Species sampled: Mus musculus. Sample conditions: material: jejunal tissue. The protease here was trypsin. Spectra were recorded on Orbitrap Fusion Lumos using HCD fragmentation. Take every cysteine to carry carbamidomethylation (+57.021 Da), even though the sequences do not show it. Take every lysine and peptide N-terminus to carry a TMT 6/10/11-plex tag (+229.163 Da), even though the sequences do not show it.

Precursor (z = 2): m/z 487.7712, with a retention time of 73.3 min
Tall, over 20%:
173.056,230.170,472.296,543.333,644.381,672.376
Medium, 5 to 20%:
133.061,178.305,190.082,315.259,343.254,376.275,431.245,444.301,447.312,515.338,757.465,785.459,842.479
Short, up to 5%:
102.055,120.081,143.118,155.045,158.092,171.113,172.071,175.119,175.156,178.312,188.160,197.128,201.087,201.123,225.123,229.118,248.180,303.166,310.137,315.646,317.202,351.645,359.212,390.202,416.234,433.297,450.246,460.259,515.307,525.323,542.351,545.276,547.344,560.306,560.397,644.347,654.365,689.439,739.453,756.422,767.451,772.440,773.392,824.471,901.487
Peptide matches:
1. LEAELGN: 99%
Mods: only the fixed ones
Theoretical neutral mass: 973.5283 Da
Matched intensity: 81%
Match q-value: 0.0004
Order not shown by the fragments: none
Identified fragments:
y1 133.061
y2 190.082
y3 303.166
b1 343.254
b2 472.296
b3 543.333
b4 672.376
b5 785.459
b6 842.479
y2-18 172.071
y2-17 173.056
b3-18 525.323
b4-18 654.365
b5-18 767.451
b6-18 824.471
a1 315.259
a2 444.301
a3 515.338
a4 644.381
a5 757.465
internal LG-28 143.118
internal LG 171.113
internal EA 201.087
E immonium 102.055
intact tag 230.170